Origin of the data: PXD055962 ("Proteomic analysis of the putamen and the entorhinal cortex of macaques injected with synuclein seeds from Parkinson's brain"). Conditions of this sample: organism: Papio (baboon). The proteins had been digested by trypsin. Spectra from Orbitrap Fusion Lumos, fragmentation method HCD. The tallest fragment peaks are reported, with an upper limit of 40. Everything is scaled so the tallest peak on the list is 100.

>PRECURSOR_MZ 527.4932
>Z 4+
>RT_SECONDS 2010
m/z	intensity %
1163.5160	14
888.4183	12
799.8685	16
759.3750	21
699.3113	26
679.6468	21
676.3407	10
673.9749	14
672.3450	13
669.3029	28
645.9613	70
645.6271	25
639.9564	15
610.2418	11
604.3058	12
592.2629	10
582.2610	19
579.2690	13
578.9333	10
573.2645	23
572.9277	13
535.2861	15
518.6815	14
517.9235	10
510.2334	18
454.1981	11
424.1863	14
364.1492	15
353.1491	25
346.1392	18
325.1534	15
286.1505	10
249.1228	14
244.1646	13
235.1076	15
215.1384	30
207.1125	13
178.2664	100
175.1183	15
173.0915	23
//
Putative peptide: ATAEHTVSFTC(pam)ESHGFSPK
Estimated probability: 0.75
Alternative assignments: none in contention
Measured neutral mass: 2105.944 Da
Ions assigned:
- b2, 173.0915
- y2, 244.1646
- b5, 510.2334
- y5, 535.2861
- y15^3+, 578.9333
- y15^3+ isotope, 579.2690
- y10^2+, 582.2610
- y17^3+, 645.6271
- y6, 672.3450
- y12^2+, 699.3113
- y7, 759.3750
- y8, 888.4183
- y10, 1163.5160